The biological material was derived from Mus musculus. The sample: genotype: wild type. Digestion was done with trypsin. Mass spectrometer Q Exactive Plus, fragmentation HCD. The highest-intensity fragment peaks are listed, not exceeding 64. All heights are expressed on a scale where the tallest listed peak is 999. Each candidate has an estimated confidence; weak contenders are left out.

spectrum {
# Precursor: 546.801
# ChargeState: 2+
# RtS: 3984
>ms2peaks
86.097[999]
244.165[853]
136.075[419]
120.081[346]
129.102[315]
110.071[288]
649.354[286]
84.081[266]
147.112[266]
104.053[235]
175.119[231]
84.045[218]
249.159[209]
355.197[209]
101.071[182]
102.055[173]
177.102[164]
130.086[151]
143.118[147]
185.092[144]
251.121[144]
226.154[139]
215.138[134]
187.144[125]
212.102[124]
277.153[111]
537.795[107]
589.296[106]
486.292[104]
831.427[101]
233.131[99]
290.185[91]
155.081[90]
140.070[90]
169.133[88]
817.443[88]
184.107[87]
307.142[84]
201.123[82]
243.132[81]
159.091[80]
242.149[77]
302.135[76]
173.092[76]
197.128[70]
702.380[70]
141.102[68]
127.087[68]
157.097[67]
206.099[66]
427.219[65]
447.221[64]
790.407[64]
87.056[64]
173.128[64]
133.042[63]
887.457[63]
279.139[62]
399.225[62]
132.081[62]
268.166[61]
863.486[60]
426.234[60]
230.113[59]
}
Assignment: QTTLYLEPK
How sure: very strong
Mods: none
Formula: C50H81N11O16
Theoretical neutral mass: 1091.5863 Da
Share of listed intensity explained: 62%
Bond coverage: 5 of 8
Source protein: Protein piccolo (Pclo, Q9QYX7)
Organism: Mus musculus
Precursor neutral mass: 1091.587 Da
Marked peaks: 147.112 y1+; 244.165 y2+; 486.292 y4+; 649.354 y5+; 863.486 y7+; 230.113 b2+; 129.102 y1-H2O+; 130.086 y1-NH3+; 226.154 y2-H2O+; 355.197 y3-H2O+; 212.102 b2-H2O+; 426.234 b4-H2O+; 427.219 b4-NH3+; 589.296 b5-H2O+; 702.380 b6-H2O+; 831.427 b7-H2O+; 101.071 a1+; 537.795 precursor-H2O++; 187.144 internal TL-CO; 197.128 internal TL-H2O; 215.138 internal TL; 243.132 internal LE; 249.159 internal LY-CO; 277.153 internal LY; 84.045 E-H2O immonium; 84.081 K-NH3 immonium; 86.097 L/I immonium; 102.055 E immonium; 136.075 Y immonium